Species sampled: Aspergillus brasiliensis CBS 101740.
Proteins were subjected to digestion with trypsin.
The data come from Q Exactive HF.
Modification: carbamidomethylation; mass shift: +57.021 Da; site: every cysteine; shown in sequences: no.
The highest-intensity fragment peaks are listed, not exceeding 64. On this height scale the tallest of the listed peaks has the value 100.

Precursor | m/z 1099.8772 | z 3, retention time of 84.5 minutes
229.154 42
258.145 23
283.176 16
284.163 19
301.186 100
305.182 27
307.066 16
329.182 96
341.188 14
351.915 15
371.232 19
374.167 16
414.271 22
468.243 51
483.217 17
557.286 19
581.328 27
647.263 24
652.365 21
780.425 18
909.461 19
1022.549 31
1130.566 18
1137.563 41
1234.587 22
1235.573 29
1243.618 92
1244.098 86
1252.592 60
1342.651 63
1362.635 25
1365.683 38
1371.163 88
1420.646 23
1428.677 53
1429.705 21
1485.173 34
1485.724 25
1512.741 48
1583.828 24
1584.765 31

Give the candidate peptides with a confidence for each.
ASGLLDGPTPEFTGDKQAFIDDLEQALYASK
Assignment confidence: high

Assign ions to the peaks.
y3 +ASK (305.182); y4 +Y (468.243); y5 +L (581.328); y6 +A (652.365); y7 +Q (780.425); y9 +LE (1022.549); y10 +D (1137.563); y11 +D (1252.592); y12 +I (1365.683); y13 +F (1512.741); y20^2 (1130.566); y22^2 +PE (1243.618); y24^2 +PT (1342.651); y25^2 +G (1371.163); y26^2 +D (1428.677); b4 (329.182); b6 +LD (557.286); b10 (909.461); y11-H2O (1234.587); y11-NH3 (1235.573); y25-NH3^2 (1362.635); a4 (301.186); int SGL (258.145); int PEF (374.167); int PEFTGD (647.263)

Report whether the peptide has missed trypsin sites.
Yes, 1; the enzyme did not cut after K16.

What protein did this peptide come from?
6-phosphogluconate dehydrogenase, decarboxylating (ASPBRDRAFT_70964, A0A1L9V0W5), residues 319 to 349.